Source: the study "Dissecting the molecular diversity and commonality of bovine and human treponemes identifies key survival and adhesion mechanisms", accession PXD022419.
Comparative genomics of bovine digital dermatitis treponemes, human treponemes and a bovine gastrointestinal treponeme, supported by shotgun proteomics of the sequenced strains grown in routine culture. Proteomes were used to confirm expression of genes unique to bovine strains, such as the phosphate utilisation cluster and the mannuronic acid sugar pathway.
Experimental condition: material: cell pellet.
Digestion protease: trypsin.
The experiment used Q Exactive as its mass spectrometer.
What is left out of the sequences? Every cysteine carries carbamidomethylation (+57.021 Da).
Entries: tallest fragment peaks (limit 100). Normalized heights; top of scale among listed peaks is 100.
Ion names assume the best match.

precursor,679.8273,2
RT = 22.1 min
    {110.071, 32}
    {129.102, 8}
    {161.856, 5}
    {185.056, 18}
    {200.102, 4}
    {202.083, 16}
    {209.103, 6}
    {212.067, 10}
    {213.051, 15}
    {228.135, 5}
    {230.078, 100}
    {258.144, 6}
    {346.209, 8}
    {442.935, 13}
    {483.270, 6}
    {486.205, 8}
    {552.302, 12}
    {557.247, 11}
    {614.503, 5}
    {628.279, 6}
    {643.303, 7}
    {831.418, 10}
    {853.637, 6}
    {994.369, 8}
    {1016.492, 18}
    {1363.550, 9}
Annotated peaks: y3 = 346.209; y4 = 483.270; y7 = 831.418; y9 = 1016.492; b2 = 230.078; y1-H2O = 129.102; y2-NH3 = 258.144; b2-H2O = 212.067; b2-NH3 = 213.051; a2 = 202.083; internal AQ = 200.102; internal HA = 209.103; internal NI = 228.135; H immonium = 110.071
Best hit: DNINAANYHAQK [0.90]
Elemental formula: C57H87N19O20
Monoisotopic mass: 1357.6375 Da
Mass error: +1.9 ppm
Share of listed intensity explained: 70%
Source protein: Ig-like domain-containing protein (HMPREF9195_00510, A0AA87TFS6)
Location: 554-565
Order not fixed by the main ion series: D1-N2, N4-A5, A6-Y8, A10-K12